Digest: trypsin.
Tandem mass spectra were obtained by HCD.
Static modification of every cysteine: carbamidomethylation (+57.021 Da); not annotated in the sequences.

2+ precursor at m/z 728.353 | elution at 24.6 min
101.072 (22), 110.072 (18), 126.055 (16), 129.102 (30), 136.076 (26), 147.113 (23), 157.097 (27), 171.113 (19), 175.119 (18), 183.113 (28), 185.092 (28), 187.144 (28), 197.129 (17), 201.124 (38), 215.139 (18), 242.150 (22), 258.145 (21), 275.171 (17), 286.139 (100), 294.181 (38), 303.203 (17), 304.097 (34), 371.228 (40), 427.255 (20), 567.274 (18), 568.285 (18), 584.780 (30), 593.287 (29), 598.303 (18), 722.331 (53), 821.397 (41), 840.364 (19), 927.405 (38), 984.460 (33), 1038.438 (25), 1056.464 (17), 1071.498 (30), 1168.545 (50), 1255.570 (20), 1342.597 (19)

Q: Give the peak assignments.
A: 175.119 (y1), 593.287 (y5), 722.331 (y6), 821.397 (y7), 984.460 (y8), 1071.498 (y9), 1168.545 (y10), 584.780 (y10++), 1255.570 (y11), 1342.597 (y12), 201.124 (b2), 183.113 (b2-H2O), 136.076 (Imm-Y)

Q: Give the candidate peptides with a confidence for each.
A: ISSPSYVETESTR
Chance of being right: 99%

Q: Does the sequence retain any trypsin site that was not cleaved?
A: Missed cleavages: none.